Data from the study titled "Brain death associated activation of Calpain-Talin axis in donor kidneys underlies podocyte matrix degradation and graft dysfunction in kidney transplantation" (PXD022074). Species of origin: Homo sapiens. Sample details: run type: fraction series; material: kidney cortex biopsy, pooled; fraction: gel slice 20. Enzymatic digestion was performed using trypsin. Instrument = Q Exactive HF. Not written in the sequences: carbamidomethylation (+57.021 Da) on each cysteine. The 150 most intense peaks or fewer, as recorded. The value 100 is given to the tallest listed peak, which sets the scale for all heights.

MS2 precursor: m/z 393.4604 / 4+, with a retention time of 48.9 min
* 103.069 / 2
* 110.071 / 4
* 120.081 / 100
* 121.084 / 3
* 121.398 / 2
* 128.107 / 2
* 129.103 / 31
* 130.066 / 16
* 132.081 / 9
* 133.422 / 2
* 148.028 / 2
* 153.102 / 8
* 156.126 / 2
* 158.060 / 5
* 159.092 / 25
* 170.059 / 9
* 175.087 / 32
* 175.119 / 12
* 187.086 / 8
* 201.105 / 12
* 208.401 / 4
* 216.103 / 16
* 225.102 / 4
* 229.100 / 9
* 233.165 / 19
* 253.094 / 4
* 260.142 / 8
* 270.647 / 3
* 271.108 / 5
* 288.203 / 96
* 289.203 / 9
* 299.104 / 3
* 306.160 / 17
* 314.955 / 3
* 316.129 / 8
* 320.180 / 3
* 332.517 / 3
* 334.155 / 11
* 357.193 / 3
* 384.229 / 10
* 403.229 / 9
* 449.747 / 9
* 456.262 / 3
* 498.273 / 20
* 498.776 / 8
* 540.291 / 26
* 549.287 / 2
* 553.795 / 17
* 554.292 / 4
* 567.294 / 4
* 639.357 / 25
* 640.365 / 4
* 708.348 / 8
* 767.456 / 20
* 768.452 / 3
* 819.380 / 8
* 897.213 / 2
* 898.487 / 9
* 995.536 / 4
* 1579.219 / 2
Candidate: LFWEPMKVHDIR
Match confidence: very strong, 99%
Mods: none; Theoretical neutral mass: 1569.8126 Da; Bond coverage: 8 of 11; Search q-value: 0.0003; Measured neutral mass: 1569.812 Da; Stretches of unproven order: L1-E4
Interpreted peaks: 110.07 (imm. H); 120.08 (imm. F); 121.08 (imm. F 13C); 159.09 (imm. W); 175.12 (y1); 201.11 (internal PM-28); 229.10 (internal PM); 233.17 (a2); 253.09 (internal HD); 260.14 (internal MK); 270.65 (y4^2); 288.20 (y2); 289.20 (y2 13C); 306.16 (internal FW-28); 316.13 (internal WE); 320.18 (y5^2); 332.52 (y8^3); 334.16 (internal FW); 357.19 (internal PMK); 384.23 (y6^2); 403.23 (y3); 449.75 (y7^2); 456.26 (internal PMKV); 498.27 (y8^2); 498.78 (y8^2 13C); 540.29 (y4); 553.80 (y9-18^2); 554.29 (y9-18^2 13C); 639.36 (y5); 640.37 (y5 13C); 708.35 (internal PMKVHD); 767.46 (y6); 898.49 (y7); 995.54 (y8)